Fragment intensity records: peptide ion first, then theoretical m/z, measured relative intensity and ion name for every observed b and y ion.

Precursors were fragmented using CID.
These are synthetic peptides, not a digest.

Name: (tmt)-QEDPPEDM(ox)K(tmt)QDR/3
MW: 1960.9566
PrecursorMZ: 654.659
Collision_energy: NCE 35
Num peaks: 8
461.753 7 y5++
487.271 4 b2
519.266 3 y6++
602.298 74 b3
680.840 100 y9++
894.430 6 b11++
1040.473 3 b7
1187.509 1 b8

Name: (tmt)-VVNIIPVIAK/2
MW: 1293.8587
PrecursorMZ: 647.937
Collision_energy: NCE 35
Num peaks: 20
218.150 7 y2
329.239 13 b1
331.234 15 y3
377.265 7 y7++
428.307 4 b2
430.302 3 y4
434.287 5 y8++
483.821 2 y9++
527.355 42 y5
542.350 5 b3
640.439 3 y6
655.434 24 b4
753.523 2 y7
768.518 100 b5
865.571 2 b6
867.566 3 y8
964.639 26 b7
966.635 15 y9
1077.723 16 b8
1148.760 15 b9

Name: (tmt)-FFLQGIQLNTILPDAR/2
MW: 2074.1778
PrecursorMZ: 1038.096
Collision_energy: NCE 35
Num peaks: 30
377.239 28 b1
458.236 45 y4
524.307 67 b2
570.822 5 y10++
571.320 44 y5
637.391 64 b3
684.404 16 y6
719.904 6 y13++
765.450 89 b4
785.452 33 y7
822.471 71 b5
849.981 2 y15++
899.495 50 y8
935.555 90 b6
1012.579 36 y9
1063.614 47 b7
1140.637 71 y10
1176.698 58 b8
1253.721 18 y11
1290.741 39 b9
1310.743 100 y12
1391.788 26 b10
1438.801 38 y13
1504.873 64 b11
1551.885 31 y14
1617.957 98 b12
1698.954 36 y15
1715.009 1 b13
1830.036 67 b14
1901.073 7 b15

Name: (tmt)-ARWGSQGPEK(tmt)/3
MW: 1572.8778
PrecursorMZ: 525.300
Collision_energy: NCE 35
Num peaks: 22
229.158 15 b2++
301.689 65 y3++
322.198 5 b3++
330.200 20 y4++
350.708 5 b4++
376.276 100 y1
394.224 15 b5++
457.308 20 b2
458.254 70 b6++
466.256 5 y7++
486.764 35 b7++
505.318 75 y2
535.291 10 b8++
559.296 10 y8++
599.812 80 b9++
602.371 90 y3
637.346 5 y9++
643.388 5 b3
659.393 90 y4
700.409 45 b4
787.441 10 b5
915.500 10 b6

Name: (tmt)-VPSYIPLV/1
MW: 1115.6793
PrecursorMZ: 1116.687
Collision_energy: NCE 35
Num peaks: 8
328.223 2 y3
329.239 4 b1
513.323 3 b3
676.387 35 b4
788.455 15 y7
789.471 100 b5
886.524 2 b6
999.608 12 b7

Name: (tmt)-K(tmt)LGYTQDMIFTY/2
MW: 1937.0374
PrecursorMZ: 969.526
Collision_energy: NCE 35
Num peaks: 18
575.355 4 b6++
587.428 6 b1
632.869 100 b7++
698.389 59 b8++
700.512 4 b2
754.931 66 b9++
757.534 2 b3
789.349 1 y6
828.465 68 b10++
878.989 19 b11++
917.407 1 y7
920.597 4 b4
1021.645 2 b5
1149.703 3 b6
1264.730 6 b7
1395.771 5 b8
1508.855 7 b9
1655.923 1 b10

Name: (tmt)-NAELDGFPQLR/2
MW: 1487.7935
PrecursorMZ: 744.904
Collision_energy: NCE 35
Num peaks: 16
344.213 7 b1
415.250 5 b2
513.314 9 y4
544.293 16 b3
657.377 7 b4
660.383 2 y5
717.404 100 y6
772.404 82 b5
829.425 7 b6
832.431 6 y7
945.515 10 y8
976.494 21 b7
1074.558 5 y9
1145.595 6 y10
1201.605 3 b9
1314.689 3 b10

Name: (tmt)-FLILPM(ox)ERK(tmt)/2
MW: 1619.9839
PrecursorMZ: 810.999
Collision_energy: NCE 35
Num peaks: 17
376.276 33 y1
377.239 38 b1
490.323 50 b2
532.377 42 y2
566.341 4 y7++
603.407 96 b3
622.884 8 y8++
623.365 17 b8++
661.419 12 y3
716.491 100 b4
905.508 62 y5
960.579 8 b6
1018.592 46 y6
1089.622 21 b7
1131.676 25 y7
1244.760 29 y8
1245.723 25 b8